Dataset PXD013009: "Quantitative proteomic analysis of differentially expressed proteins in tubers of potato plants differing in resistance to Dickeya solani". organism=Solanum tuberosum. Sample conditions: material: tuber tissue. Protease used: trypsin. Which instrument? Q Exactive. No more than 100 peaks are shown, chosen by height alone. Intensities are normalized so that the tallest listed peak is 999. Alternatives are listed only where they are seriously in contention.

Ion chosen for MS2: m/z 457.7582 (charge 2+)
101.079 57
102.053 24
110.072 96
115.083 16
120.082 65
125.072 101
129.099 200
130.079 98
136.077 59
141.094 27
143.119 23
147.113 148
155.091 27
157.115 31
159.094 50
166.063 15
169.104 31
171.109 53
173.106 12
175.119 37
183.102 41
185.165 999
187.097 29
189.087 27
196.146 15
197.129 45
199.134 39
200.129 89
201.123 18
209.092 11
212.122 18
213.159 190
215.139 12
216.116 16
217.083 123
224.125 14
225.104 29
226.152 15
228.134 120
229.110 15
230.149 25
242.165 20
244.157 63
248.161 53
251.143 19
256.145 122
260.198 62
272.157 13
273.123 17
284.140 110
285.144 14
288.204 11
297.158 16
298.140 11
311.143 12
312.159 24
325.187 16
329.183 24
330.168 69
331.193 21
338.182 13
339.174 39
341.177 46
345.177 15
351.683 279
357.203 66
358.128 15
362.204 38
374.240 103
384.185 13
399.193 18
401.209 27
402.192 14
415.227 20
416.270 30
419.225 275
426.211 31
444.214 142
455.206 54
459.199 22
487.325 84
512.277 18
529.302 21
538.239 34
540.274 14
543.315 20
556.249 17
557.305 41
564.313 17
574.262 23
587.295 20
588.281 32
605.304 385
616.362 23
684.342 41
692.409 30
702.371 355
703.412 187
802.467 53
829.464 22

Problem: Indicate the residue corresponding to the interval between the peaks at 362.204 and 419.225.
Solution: The distance between the peaks is 57.021, which fits the residue mass of glycine (G), 57.021.

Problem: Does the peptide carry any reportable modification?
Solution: None.

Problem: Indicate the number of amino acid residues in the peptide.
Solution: 8 residues.

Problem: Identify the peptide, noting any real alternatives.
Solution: LVPWGNTK
Estimated probability: 99%

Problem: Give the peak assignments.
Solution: 147.11: y1; 248.16: y2; 362.20: y3; 419.23: y4; 605.30: y5; 351.68: y6^2; 213.16: b2; 230.15: y2-H2O; 345.18: y3-NH3; 587.30: y5-H2O; 588.28: y5-NH3; 684.34: y6-H2O; 185.17: a2; 197.13: int. VP; 256.15: int. PW-CO; 284.14: int. PW; 455.21: int. PWGN; 459.20: int. WGNT; 556.25: int. PWGNT; 159.09: Imm-W; 285.14: int. PW+i

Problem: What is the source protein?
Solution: Gamma-interferon-inducible lysosomal thiol reductase (KY290_027167, A0ABQ7UE96), residues 9 to 16; it is shared, with other genes numbering 1.

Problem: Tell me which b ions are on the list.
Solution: b2.

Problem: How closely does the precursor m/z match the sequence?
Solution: The calculated m/z is 457.7584, so the error is -0.3 ppm.

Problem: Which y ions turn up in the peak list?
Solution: y1, y2, y3, y4, y5 and y6.